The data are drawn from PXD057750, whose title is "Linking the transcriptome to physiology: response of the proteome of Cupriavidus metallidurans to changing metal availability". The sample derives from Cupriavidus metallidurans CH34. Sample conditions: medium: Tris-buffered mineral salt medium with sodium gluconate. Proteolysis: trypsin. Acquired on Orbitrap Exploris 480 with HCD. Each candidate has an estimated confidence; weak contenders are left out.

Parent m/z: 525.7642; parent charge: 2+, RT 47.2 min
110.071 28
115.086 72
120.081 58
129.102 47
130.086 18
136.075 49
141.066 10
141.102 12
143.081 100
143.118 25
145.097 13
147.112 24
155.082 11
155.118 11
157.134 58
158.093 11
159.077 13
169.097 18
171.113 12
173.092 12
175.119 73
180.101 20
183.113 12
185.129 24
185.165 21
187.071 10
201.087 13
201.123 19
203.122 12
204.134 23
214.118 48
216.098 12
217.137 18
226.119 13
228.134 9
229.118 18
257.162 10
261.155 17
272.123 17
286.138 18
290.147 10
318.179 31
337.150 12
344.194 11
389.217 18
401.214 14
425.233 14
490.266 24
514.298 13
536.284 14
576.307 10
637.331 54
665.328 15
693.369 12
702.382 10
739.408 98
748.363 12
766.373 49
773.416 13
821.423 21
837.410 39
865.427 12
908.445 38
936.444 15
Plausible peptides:
  AAAAEFSIDR	0.99
Chemical formula: C45H71N13O16
Theoretical neutral mass: 1049.5142 Da
Share of listed intensity explained: 39%
Cleavages seen: 7 of 9
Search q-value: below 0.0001
Taxon: Cupriavidus metallidurans
Neutral mass: 1049.514 Da
Labelled peaks: 143.081: b2, 175.119: y1, 115.086: a2, 120.081: imm. F, 637.331: y5, 766.373: y6, 214.118: b3, 837.410: y7, 908.445: y8, 490.266: y4, 272.123: internal AAE, 748.363: y6-H2O, 158.093: y1-NH3, 290.147: y2